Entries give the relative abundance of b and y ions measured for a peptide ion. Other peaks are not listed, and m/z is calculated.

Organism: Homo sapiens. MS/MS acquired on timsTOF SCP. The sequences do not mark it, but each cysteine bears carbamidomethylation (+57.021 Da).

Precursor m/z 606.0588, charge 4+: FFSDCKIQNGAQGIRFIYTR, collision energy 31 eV
(295.144 59) <b2> / (382.176 18) <b3>
(393.168 47) <b6++> / (428.245 50) <y6++>
(439.230 40) <y3> / (484.787 42) <y7++>
(497.203 16) <b4> / (513.298 20) <y8++>
(577.327 41) <y9++> / (612.846 5) <y10++>
(641.357 46) <y11++> / (657.234 13) <b5>
(698.378 14) <y12++> / (699.382 31) <y5>
(762.408 85) <y13++> / (818.950 100) <y14++>
(882.997 28) <y15++> / (968.568 19) <y7>

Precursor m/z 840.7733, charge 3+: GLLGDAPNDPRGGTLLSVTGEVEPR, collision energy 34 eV
(272.172 32) <y2> / (284.197 58) <b3>
(315.166 20) <y5++> / (341.218 37) <b4>
(343.677 31) <y6++> / (394.201 25) <y7++>
(401.214 32) <y3> / (456.245 34) <b5>
(500.283 21) <y4> / (527.282 60) <b6>
(600.335 30) <y11++> / (624.335 9) <b7>
(629.325 23) <y5> / (650.859 30) <y12++>
(661.328 27) <b14++> / (686.347 43) <y6>
(717.870 29) <b15++> / (738.378 23) <b8>
(774.412 56) <b16++> / (785.931 20) <y15++>
(787.394 55) <y7> / (817.928 19) <b17++>
(834.457 100) <y16++> / (853.405 34) <b9>
(867.463 22) <b18++> / (886.463 20) <y8>
(891.971 27) <y17++> / (917.987 25) <b19++>
(946.497 24) <b20++> / (973.495 30) <y9>
(997.519 65) <y19++> / (1011.019 67) <b21++>
(1033.037 35) <y20++> / (1086.579 10) <y10>
(1090.551 30) <y21++> / (1119.062 44) <y22++>
(1175.604 5) <y23++>

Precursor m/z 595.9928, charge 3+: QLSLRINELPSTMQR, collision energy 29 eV
(303.178 8) <y2> / (416.721 58) <y7++>
(434.218 20) <y3> / (477.772 100) <b8++>
(534.314 35) <b9++> / (535.266 52) <y4>
(622.298 51) <y5> / (626.356 40) <b11++>
(719.350 55) <y6> / (772.914 46) <y13++>
(806.430 36) <b14++> / (954.537 48) <b8>

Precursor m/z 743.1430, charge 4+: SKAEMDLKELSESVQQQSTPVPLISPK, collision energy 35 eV
(287.171 49) <b3> / (327.713 69) <y6++>
(331.198 46) <y3> / (388.186 46) <b7++>
(416.214 72) <b4> / (425.773 100) <y8++>
(476.297 56) <y9++> / (516.755 71) <b9++>
(573.297 32) <b10++> / (616.813 84) <b11++>
(654.419 49) <y6> / (662.281 48) <b6>
(681.334 56) <b12++> / (724.851 90) <b13++>
(753.487 35) <y7> / (774.385 44) <b14++>
(775.365 22) <b7> / (838.414 28) <b15++>
(850.540 79) <y8> / (902.443 52) <b16++>
(903.460 47) <b8> / (951.587 43) <y9>
(969.531 21) <y18++>

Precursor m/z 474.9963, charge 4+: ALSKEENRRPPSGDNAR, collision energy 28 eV
(358.670 85) <y7++> / (360.199 50) <y3>
(407.196 60) <y8++> / (475.226 47) <y4>
(485.247 41) <y9++> / (529.298 40) <b5>
(532.247 44) <y5> / (619.279 63) <y6>
(658.341 18) <b6> / (716.332 57) <y7>
(813.385 100) <y8> / (813.409 45) <y14++>

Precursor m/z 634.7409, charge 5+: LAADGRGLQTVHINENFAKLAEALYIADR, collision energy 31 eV
(290.146 83) <y2> / (319.169 82) <y5++>
(361.183 50) <y3> / (371.193 69) <b4>
(441.743 61) <b9++> / (474.267 100) <y4>
(610.331 30) <b12++> / (631.859 56) <y11++>
(637.330 95) <y5> / (641.337 44) <b7>
(666.873 42) <b13++> / (750.414 60) <y6>
(788.416 60) <b15++> / (797.933 56) <y14++>
(821.452 50) <y7> / (845.437 62) <b16++>
(862.454 43) <y15++> / (919.476 97) <y16++>
(950.494 49) <y8> / (954.490 52) <b18++>
(1021.531 21) <y9> / (1075.079 51) <b20++>

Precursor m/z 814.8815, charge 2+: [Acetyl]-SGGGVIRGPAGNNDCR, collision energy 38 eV
(244.093 8) <b3> / (301.114 19) <b4>
(335.150 100) <y2> / (400.183 19) <b5>
(450.177 9) <y3> / (513.267 9) <b6>
(564.219 3) <y4> / (669.368 8) <b7>
(678.262 4) <y5> / (726.389 6) <b8>
(735.284 7) <y6> / (806.321 8) <y7>
(823.442 6) <b9> / (894.479 11) <b10>
(903.374 11) <y8> / (951.501 11) <b11>
(960.395 13) <y9> / (1065.544 1) <b12>
(1179.587 7) <b13> / (1294.613 4) <b14>
(1328.649 5) <y12>

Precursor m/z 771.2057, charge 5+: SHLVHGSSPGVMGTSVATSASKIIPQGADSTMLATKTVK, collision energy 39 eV
(225.098 71) <b2> / (246.181 48) <y2>
(338.182 79) <b3> / (347.229 23) <y3>
(359.685 72) <b7++> / (380.750 63) <y7++>
(403.201 49) <b8++> / (437.251 80) <b4>
(451.728 50) <b9++> / (475.324 25) <y4>
(480.238 47) <b10++> / (529.773 61) <b11++>
(574.310 42) <b5> / (576.372 28) <y5>
(595.293 76) <b12++> / (623.803 70) <b13++>
(631.331 47) <b6> / (647.409 68) <y6>
(661.853 47) <y13++> / (674.327 19) <b14++>
(718.363 48) <b7> / (760.493 40) <y7>
(774.409 62) <y15++> / (805.395 44) <b8>
(891.533 100) <y8> / (932.455 32) <b20++>
(959.469 32) <b10> / (995.056 56) <y19++>
(1058.538 41) <b11> / (1189.578 19) <b12>

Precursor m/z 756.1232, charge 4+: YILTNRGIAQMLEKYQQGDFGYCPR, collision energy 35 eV
(272.172 65) <y2> / (277.155 60) <b2>
(409.730 64) <b7++> / (432.202 58) <y3>
(491.286 55) <b4> / (595.266 100) <y4>
(631.340 55) <b11++> / (652.287 31) <y5>
(687.882 63) <b12++> / (759.843 84) <y12++>
(799.356 29) <y6> / (818.452 22) <b7>
(824.365 61) <y13++> / (880.907 83) <y14++>
(897.982 54) <b15++> / (914.383 20) <y7>
(931.536 8) <b8> / (971.404 38) <y8>
(1002.573 60) <b9> / (1099.463 22) <y9>
(1130.632 8) <b10> / (1295.642 19) <b22++>

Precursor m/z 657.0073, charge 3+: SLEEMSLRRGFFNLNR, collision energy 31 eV
(289.162 67) <y2> / (330.166 44) <b3>
(402.246 59) <y3> / (434.227 100) <y7++>
(512.278 75) <y8++> / (551.787 79) <b9++>
(580.298 39) <b10++> / (590.328 73) <y9++>
(663.357 17) <y5> / (677.281 18) <b6>
(755.907 46) <y12++> / (810.426 49) <y6>
(867.447 18) <y7> / (884.949 64) <y14++>

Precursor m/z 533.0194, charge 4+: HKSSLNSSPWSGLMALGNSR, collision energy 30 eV
(266.161 61) <b2> / (377.696 83) <b7++>
(421.212 74) <b8++> / (433.215 21) <y4>
(503.261 100) <y10++> / (546.299 94) <y5>
(617.337 73) <y6> / (667.352 19) <b6>
(691.347 76) <b13++> / (748.377 62) <y7>
(841.416 43) <b8> / (1005.515 50) <y10>